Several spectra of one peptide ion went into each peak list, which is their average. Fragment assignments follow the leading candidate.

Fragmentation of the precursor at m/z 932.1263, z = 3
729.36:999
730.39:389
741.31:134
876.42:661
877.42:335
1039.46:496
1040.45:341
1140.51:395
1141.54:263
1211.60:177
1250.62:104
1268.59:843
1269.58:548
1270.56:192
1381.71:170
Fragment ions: y6 (729.36), y7 (876.42), y8 (1039.46), y9 (1140.51), y10 (1211.60), y11 (1268.59), y12 (1381.71), y11-H2O (1250.62), b7-NH3 (741.31), y6 isotope (730.39), y7 isotope (877.42), y8 isotope (1040.45), y9 isotope (1141.54), y11 isotope (1269.58)
Sequences that fit:
  TNVQEGEAGGITQQIGATYFPTENIR | 90%
Modifications: none | Elemental formula: C120H188N34O43 | Theoretical neutral mass: 2793.3570 Da | Intensity explained: 97% | Bond coverage: 7 of 25 | Residues whose order the peaks leave open: T1-Q14, P21-R26

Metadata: The specimen is from Zea mays. Frag. method: HCD. Fragments were measured at unit resolution, so match them within 0.5 m/z.